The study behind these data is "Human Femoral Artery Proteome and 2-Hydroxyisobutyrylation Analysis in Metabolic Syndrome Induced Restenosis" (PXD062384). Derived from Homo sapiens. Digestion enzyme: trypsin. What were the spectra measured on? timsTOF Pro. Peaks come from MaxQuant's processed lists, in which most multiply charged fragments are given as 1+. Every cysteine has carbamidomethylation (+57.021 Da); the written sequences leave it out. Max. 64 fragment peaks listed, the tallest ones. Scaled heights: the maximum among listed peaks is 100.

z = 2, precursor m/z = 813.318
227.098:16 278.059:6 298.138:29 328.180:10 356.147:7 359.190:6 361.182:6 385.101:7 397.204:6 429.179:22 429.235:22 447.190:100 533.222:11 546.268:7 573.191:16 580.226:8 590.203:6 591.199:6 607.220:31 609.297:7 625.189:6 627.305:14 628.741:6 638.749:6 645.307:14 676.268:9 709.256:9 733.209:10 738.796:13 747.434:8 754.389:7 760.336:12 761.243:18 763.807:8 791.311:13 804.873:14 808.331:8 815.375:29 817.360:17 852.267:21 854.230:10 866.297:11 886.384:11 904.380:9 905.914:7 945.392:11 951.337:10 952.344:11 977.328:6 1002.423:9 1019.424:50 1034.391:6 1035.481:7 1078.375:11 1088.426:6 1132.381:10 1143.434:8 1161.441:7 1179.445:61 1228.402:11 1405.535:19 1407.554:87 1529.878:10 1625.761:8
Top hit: EVVTSEDGSDCPEAM, probability 0.99
PTMs: only the fixed ones
Elemental formula: C63H100N16O30S2
Monoisotopic mass: 1624.6233 Da
Explained intensity: 45%
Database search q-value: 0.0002
Protein: Fibrinogen alpha chain (FGA, P02671)
Residues: 481-495
Species: Homo sapiens
Specificity: one end was not made by the enzyme
Explained peaks:
y(4) 447.190
y(5) 607.220
y(8) 866.297
b(3) 328.180
b(4) 429.235
b(6) 645.307
b(7) 760.336
b(8) 817.360
b(9) 904.380
b(10) 1019.424
b(11) 1179.445
b(13) 1405.535
y(4)-H2O 429.179
b(6)-H2O 627.305
b(9)-H2O 886.384
b(11)-H2O 1161.441
internal-PEA 298.138